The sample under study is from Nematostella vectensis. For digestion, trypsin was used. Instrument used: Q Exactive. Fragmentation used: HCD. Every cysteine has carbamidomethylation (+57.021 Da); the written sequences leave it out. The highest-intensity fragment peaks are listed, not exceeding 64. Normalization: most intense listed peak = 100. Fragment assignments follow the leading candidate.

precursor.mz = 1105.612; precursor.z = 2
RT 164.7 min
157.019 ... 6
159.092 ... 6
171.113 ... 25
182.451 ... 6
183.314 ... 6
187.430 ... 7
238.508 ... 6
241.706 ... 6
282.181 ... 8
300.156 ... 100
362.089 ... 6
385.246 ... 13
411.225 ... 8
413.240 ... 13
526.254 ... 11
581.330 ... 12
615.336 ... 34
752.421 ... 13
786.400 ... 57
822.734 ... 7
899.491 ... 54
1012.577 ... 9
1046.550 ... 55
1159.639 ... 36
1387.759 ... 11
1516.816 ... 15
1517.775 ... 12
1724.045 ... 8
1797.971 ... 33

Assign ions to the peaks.
| m/z | ion |
|---|---|
| 300.156 | b3 |
| 786.400 | y7 |
| 1046.550 | y9 |
| 899.491 | y8 |
| 1159.639 | y10 |
| 615.336 | y5 |
| 1797.971 | y16 |
| 171.113 | b2 |
| 385.246 | a4 |
| 413.240 | b4 |
| 581.330 | b6 |
| 1387.759 | y12 |
| 526.254 | internal PALED |
| 282.181 | internal LPA |
| 411.225 | internal ELPA |

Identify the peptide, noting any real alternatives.
LGELPALEDLLFIGNPLEEK
Posterior probability: 0.99
Next best: n/a

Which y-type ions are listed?
y5, y7, y8, y9, y10, y12 and y16.

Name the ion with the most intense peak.
The peak at m/z 300.156 comes from b3, that is, the first 3 residues (LGE), charge 1+.